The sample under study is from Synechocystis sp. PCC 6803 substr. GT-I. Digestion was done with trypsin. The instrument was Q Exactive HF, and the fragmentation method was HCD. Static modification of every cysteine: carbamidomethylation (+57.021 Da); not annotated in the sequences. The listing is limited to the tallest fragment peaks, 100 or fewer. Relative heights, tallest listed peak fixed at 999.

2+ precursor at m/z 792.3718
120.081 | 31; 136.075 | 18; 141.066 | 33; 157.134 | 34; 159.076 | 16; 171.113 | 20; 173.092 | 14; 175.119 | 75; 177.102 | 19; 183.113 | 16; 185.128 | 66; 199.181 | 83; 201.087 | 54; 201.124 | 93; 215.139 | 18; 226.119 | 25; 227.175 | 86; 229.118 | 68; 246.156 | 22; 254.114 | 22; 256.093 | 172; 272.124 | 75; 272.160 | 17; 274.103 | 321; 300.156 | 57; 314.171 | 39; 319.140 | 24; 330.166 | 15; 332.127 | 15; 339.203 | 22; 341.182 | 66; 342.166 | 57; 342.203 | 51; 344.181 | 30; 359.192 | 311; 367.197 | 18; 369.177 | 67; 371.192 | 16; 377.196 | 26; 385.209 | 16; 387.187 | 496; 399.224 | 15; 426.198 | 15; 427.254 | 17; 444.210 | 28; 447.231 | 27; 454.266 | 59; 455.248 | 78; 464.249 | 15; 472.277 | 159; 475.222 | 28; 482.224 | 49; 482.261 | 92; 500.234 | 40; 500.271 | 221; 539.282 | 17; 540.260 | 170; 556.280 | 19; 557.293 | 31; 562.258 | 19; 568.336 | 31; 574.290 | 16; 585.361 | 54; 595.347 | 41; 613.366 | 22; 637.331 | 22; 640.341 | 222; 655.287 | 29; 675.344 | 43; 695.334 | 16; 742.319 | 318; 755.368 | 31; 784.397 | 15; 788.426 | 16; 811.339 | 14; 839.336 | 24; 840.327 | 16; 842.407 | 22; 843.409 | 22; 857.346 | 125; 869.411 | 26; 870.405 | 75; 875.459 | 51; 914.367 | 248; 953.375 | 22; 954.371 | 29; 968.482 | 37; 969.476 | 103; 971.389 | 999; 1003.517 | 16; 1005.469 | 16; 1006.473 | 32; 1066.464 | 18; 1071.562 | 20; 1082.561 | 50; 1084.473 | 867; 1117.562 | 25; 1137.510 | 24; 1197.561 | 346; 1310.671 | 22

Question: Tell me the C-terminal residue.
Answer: R, arginine.

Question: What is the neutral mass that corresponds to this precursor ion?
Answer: 1582.729 Da, from (m/z − 1.00728) × 2.

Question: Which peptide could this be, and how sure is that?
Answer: GTDIILGGN(+0.98)SDYMAR - near certain

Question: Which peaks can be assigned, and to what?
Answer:
y9: 971.389
y10: 1084.473
b4: 387.187
y11: 1197.561
b3: 274.103
y6: 742.319
a4: 359.192
y8: 914.367
b5: 500.271
b3-H2O: 256.093
y4: 540.260
a5: 472.277
y7: 857.346
int(DI-CO): 201.124
b5-H2O: 482.261
int(II): 227.175
int(II-CO): 199.181
y1: 175.119
int(DI): 229.118
b4-H2O: 369.177
int(DII): 342.203
b6-H2O: 595.347
b2-H2O: 141.066
y5: 655.287
y9-NH3: 954.371
y3: 377.196
y7-H2O: 839.336
y2: 246.156
y9-H2O: 953.375
int(LG): 171.113
y10-H2O: 1066.464
Y immonium: 136.075
y7-NH3: 840.327
b2: 159.076
int(TDI): 330.166

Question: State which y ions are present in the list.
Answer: y1, y2, y3, y4, y5, y6, y7, y8, y9, y10 and y11.

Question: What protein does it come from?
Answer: Protein translocase subunit SecA (secA, Q55709), residues 496 to 510.

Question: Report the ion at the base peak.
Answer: The signal at m/z 971.389 is annotated y9: the last 9 residues (GGNSDYMAR), charge 1+.